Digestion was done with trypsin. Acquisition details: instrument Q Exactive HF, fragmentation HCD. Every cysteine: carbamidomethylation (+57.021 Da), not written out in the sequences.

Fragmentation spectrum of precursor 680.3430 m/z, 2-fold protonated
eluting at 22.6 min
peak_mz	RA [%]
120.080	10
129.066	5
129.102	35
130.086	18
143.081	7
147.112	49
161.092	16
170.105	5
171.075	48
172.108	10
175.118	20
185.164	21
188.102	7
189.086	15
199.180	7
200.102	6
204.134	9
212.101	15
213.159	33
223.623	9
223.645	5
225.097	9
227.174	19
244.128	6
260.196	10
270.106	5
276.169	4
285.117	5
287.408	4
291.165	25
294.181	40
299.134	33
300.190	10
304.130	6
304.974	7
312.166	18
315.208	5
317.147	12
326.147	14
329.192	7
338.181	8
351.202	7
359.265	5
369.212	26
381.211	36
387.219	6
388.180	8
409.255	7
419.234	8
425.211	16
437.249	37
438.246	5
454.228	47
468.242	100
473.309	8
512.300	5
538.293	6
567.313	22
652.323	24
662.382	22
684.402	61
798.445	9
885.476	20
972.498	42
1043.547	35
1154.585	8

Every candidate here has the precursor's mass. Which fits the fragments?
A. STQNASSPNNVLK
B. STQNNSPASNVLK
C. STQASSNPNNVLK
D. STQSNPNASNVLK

Answer: C
The number of matched b and y ions is 8 for A, 7 for B, 12 for C and 7 for D.

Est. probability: 99%
Assigned peaks:
147.112 y1
260.196 y2
359.265 y3
473.309 y4
684.402 y6
798.445 y7
885.476 y8
972.498 y9
1043.547 y10
189.086 b2
317.147 b3
388.180 b4
129.102 y1-18
130.086 y1-17
1154.585 y11-17
171.075 b2-18
299.134 b3-18
161.092 a2
326.147 internal-NPN
425.211 internal-PNNV
538.293 internal-PNNVL